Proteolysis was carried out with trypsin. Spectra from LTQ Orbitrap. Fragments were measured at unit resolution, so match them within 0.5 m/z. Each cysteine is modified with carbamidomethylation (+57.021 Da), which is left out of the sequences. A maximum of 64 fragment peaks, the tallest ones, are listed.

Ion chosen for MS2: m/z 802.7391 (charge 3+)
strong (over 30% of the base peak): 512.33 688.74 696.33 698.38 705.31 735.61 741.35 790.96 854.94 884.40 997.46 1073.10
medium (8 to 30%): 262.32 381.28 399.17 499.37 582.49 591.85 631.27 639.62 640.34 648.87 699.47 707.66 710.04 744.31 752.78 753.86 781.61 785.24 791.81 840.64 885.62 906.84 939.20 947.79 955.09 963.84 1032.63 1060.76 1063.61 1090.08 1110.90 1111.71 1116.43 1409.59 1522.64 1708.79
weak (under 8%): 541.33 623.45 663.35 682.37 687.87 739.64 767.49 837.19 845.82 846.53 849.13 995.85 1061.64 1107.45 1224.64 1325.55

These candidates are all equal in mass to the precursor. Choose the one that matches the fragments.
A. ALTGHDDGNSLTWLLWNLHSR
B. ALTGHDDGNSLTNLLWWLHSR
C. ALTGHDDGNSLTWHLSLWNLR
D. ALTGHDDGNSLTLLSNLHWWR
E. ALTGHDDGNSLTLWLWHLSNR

B - ALTGHDDGNSLTNLLWWLHSR. b and y ions that find a matching peak: 20 for A, 30 for B, 14 for C, 17 for D and 15 for E.

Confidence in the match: 0.99
Peak assignments: 262.32 is y2; 399.17 is y3; 512.33 is y4; 698.38 is y5; 884.40 is y6; 997.46 is y7; 499.37 is y7++; 1224.64 is y9; 1325.55 is y10; 663.35 is y10++; 849.13 is y14++; 906.84 is y15++; 963.84 is y16++; 1032.63 is y17++; 688.74 is y17+++; 1060.76 is y18++; 707.66 is y18+++; 1111.71 is y19++; 741.35 is y19+++; 767.49 is b8; 541.33 is b11++; 591.85 is b12++; 648.87 is b13++; 1409.59 is b14; 705.31 is b14++; 1522.64 is b15; 1708.79 is b16; 854.94 is b16++; 947.79 is b17++; 1073.10 is b19++; 1116.43 is b20++; 381.28 is y3-H2O; 955.09 is y16-H2O++; 696.33 is b14-H2O++; 752.78 is b15-H2O++; 845.82 is b16-H2O++; 939.20 is b17-H2O++; 1107.45 is b20-H2O++; 682.37 is a7; 699.47 is y5 iso1